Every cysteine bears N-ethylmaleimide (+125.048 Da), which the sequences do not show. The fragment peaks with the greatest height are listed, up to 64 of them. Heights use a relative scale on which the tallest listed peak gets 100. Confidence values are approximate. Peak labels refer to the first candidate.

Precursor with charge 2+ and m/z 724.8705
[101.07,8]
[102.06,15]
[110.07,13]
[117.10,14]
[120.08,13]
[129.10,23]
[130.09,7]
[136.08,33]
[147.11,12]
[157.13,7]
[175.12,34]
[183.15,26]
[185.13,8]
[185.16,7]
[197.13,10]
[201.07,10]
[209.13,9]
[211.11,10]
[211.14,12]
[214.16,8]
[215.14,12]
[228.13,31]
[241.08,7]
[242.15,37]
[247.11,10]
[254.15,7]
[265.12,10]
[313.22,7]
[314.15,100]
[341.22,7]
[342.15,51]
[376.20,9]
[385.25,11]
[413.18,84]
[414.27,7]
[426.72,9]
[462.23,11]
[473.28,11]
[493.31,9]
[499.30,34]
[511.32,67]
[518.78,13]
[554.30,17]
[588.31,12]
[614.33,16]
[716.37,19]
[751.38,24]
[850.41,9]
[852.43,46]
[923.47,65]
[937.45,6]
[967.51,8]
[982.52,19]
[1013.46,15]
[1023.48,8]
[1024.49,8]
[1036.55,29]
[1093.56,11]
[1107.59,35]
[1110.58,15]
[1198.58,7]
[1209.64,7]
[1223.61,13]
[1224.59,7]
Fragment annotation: 175.12 = y1 +R | 385.25 = y3 +PL | 499.30 = y4 +N | 614.33 = y5 +D | 751.38 = y6 +H | 376.20 = y6^2 | 852.43 = y7 +T | 426.72 = y7^2 | 923.47 = y8 +A | 462.23 = y8^2 | 1036.55 = y9 +L | 518.78 = y9^2 | 1107.59 = y10 +A | 554.30 = y10^2 | 342.15 = b2 +CL | 413.18 = b3 +A | 201.07 = a1 | 314.15 = a2 | 157.13 = LA-CO internal | 183.15 = PL-CO internal | 185.13 = LA internal | 211.14 = PL internal | 110.07 = imm H
Proposed peptide: CLALATHDNPLR
Assignment confidence: confident
Explained intensity: 54% | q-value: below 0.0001 | Neutral mass: 1447.726 Da
Probable second peptide in the scan: ELEDRFASEASGYQDNIAR [z=3] - 473.28 = y4 | 588.31 = y5 | 716.37 = y6 | 1023.48 = y9

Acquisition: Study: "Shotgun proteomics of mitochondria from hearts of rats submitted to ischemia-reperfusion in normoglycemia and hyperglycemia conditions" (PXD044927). The material is from Rattus norvegicus. Sample conditions: material: cardiac mitochondria; treatment: ex vivo ischemia-reperfusion; medium: hyperglycemic Krebs-Henseleit buffer. Proteins were proteolysed with trypsin. For these measurements the instrument was Q Exactive HF.